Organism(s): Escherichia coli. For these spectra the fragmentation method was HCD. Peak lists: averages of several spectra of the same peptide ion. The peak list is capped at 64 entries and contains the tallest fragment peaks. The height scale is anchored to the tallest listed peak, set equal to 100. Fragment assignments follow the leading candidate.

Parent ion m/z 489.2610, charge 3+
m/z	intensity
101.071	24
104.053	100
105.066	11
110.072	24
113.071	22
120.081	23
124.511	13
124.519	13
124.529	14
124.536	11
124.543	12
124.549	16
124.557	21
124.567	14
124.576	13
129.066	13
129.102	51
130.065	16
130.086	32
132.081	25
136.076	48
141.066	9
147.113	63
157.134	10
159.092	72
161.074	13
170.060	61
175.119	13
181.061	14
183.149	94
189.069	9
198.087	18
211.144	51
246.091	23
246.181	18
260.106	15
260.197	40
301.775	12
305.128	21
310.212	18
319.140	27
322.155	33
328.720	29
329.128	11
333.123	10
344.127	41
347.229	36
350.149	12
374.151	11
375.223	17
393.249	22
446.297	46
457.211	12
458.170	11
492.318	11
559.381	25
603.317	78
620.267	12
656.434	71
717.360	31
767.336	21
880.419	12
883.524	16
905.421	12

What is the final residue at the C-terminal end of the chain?
It is lysine (K).

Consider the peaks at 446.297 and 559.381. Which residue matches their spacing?
The step is 113.084; leucine or isoleucine (L/I) has residue mass 113.084 and matches it.

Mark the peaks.
Imm-Q (101.071), y1-H2O (129.102), y1-NH3 (130.086), Imm-Y (136.076), y1 (147.113), Imm-W (159.092), y2 (246.181), PIV internal (310.212), a2 (322.155), y6^2 (328.720), y3 (347.229), b2 (350.149), y4 (446.297), y5 (559.381), y6 (656.434), y9-H2O (883.524)

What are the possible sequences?
WYSQSGTPIVTVK 0.99

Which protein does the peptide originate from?
Aminopeptidase N (pepN, P04825), residues 439 to 451.